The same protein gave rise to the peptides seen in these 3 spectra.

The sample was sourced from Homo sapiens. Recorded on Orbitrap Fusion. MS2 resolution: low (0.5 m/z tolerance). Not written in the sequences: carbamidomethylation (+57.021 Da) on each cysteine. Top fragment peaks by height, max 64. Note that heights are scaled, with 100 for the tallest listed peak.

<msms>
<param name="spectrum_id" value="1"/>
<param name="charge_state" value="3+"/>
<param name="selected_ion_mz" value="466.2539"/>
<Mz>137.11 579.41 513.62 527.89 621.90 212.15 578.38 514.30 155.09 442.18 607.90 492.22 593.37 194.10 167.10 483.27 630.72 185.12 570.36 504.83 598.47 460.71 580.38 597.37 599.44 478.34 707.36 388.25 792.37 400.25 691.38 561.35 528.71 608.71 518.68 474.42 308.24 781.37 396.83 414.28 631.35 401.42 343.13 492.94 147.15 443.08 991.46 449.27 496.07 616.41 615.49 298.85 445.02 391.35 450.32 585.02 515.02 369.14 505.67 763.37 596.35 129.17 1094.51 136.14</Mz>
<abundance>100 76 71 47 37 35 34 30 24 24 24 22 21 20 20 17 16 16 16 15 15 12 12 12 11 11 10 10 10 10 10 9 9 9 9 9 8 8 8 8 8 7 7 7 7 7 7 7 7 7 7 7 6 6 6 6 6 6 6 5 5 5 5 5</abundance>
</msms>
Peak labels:
| m/z | ion |
|---|---|
| 155.09 | y1 +K(+8) |
| 212.15 | y2 +G |
| 414.28 | y4 +AM |
| 449.27 | b5 |
| 615.49 | b6 +R(+10) |
| 308.24 | b6²⁺ |
| 400.25 | b8²⁺ +PS |
| 492.22 | b10²⁺ +PS |
| 527.89 | b11²⁺ +A |
| 593.37 | b12²⁺ +M |
| 621.90 | b13²⁺ +G |
| 137.11 | y1-H2O |
| 194.10 | y2-H2O |
| 597.37 | b6-H2O |
| 781.37 | b8-H2O |
| 391.35 | b8-H2O²⁺ |
| 483.27 | y5-H2O or b10-H2O²⁺ |
| 598.47 | y6 or b6-NH3 |
Top hit: R(+10)PAGGR(+10)PSPSAMGK(+8)
Chance of being right: 99%

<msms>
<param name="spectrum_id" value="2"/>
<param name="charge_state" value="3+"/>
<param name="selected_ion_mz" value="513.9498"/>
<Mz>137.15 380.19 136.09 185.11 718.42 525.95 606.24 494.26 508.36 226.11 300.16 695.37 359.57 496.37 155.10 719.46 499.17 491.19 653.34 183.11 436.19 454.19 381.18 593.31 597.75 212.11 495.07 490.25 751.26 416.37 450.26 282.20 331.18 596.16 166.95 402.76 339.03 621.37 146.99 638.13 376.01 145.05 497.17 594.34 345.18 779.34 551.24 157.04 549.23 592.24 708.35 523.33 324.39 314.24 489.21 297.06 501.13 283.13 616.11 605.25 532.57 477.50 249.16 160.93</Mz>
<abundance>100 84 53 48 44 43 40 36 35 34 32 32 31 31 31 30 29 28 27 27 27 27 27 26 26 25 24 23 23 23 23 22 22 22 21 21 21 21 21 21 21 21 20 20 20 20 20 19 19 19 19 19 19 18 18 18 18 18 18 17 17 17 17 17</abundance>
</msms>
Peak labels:
| m/z | ion |
|---|---|
| 155.10 | y1 +K(+8) |
| 283.13 | y2 +Q |
| 380.19 | y3 +P |
| 508.36 | y4 +Q |
| 621.37 | y5 +L |
| 718.42 | y6 +P |
| 454.19 | b4 |
| 551.24 | b5 +P |
| 137.15 | y1-H2O |
| 490.25 | y4-H2O |
| 436.19 | b4-H2O |
| 381.18 | y3 isotope |
Top hit: TSK(+8)EPPSSPLQPQK(+8)
Chance of being right: 99%

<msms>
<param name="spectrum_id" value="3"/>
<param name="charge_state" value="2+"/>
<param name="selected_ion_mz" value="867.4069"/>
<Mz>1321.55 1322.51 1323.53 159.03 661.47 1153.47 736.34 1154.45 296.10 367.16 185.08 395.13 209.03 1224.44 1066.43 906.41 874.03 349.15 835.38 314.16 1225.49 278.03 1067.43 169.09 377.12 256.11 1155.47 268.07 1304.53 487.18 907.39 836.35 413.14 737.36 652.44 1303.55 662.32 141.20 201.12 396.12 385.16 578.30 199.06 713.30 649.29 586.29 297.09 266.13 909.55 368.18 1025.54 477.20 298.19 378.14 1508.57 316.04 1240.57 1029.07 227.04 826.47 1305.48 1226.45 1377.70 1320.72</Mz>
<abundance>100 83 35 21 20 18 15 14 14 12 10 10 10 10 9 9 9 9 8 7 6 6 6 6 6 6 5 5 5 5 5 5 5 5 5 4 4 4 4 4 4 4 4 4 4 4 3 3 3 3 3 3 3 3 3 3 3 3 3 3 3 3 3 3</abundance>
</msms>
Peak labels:
| m/z | ion |
|---|---|
| 185.08 | y1 +R(+10) |
| 477.20 | y3 +YE |
| 578.30 | y4 +T |
| 649.29 | y5 +A |
| 736.34 | y6 +S |
| 835.38 | y7 +V |
| 906.41 | y8 +A |
| 1066.43 | y9 +C |
| 1153.47 | y10 +S |
| 1224.44 | y11 +A |
| 1321.55 | y12 +P |
| 661.47 | y12²⁺ |
| 227.04 | b2 +EP |
| 413.14 | b4 +SV |
| 1303.55 | y12-H2O |
| 1304.53 | y12-NH3 |
| 209.03 | b2-H2O |
| 395.13 | b4-H2O |
| 199.06 | a2 |
| 385.16 | a4 |
| 296.10 | b3-H2O or y2-H2O |
| 737.36 | y6 isotope |
| 836.35 | y7 isotope |
| 907.39 | y8 isotope |
| 1154.45 | y10 isotope |
| 1225.49 | y11 isotope |
| 1305.48 | y12-NH3 isotope |
| 1322.51 | y12 isotope |
Top hit: EPSVPASCAVSATYER(+10)
Chance of being right: 98%

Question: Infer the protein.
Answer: La-related protein 4B (LARP4B, Q92615).

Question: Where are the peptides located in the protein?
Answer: EPSVPASCAVSATYER (583-598), TSKEPPSSPLQPQK (657-670), RPAGGRPSPSAMGK (711-724).

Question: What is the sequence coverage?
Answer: A total of 44 of 738 residues (6%).